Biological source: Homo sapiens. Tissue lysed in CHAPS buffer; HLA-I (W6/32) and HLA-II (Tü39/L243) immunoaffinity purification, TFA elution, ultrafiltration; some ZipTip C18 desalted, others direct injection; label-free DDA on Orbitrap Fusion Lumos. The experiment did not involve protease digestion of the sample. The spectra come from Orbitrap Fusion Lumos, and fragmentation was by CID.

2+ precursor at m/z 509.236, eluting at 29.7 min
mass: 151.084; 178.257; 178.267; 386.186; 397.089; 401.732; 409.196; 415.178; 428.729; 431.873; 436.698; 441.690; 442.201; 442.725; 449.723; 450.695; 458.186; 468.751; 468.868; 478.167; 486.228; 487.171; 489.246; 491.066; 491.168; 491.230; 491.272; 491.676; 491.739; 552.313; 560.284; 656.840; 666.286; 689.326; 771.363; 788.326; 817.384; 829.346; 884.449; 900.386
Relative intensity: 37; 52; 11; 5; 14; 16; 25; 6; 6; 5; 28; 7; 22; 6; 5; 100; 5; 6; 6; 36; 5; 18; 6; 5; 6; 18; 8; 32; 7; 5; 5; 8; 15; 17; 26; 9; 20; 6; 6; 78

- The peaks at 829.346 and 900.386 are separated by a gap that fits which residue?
  The residue mass of alanine (A) is 71.037, which matches the gap of 71.040.

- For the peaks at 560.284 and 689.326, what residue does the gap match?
  The step is 129.042; glutamate (E) has residue mass 129.043 and matches it.

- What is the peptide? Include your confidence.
  AEQEAHYAV
Posterior probability: 99%

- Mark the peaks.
  y7^2 409.196, b7^2 415.178, b8-H2O^2 441.690, b8^2 450.695, b4 458.186, y4 489.246, y5 560.284, b6 666.286, y6 689.326, y7 817.384, b7 829.346, b8 900.386

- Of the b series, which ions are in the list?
  b4, b6, b7 and b8.